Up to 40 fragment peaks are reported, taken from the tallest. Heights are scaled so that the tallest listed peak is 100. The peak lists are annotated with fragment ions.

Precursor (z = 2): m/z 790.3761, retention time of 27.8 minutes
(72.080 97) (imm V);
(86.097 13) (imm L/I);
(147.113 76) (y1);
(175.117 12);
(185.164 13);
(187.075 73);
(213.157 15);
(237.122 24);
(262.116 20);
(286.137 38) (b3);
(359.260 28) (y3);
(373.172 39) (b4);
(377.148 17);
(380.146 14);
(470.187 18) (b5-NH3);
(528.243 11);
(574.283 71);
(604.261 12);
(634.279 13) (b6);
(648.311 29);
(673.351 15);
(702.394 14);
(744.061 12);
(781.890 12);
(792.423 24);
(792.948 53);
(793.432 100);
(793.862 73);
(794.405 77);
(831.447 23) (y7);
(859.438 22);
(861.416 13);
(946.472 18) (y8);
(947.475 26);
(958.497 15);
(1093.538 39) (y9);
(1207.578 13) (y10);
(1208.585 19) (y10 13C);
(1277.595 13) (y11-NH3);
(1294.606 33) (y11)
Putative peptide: GEVSNFDDVEELVK
Chance of being right: 0.99
Lower-ranked matches: -
Mods: none
Molecular formula: C68H106N16O27
Theoretical neutral mass: 1578.7413 Da
Precursor error: -2.3 ppm
Matched intensity: 38%
Backbone bonds with an ion: 7 of 13
Protein: Uncharacterized protein (PP_3909, Q88G17)
Location: 59-72
Protein's organism: Pseudomonas putida
Measured neutral mass: 1578.738 Da
Another precursor seems to contribute: TYDLEVWVPSQDK, charge 2, m/z 790.38; its peaks: b3 380.146, y5 574.283, y6 673.351, y8 958.497

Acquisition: The origin of the sample is Pseudomonas putida KT2440. Pseudomonas putida KT2440 was grown on a lignin-derived liquor from sorghum biomass (BCD liquor) and on a model aromatic compound to compare global protein responses. Proteomics of cell pellets was compared across culture conditions and growth times. Conditions of this sample: strain: KT2440; material: cell pellet; time: 10 hours. The proteins underwent trypsin digestion. Spectrometer: 6550 iFunnel Q-TOF LC/MS.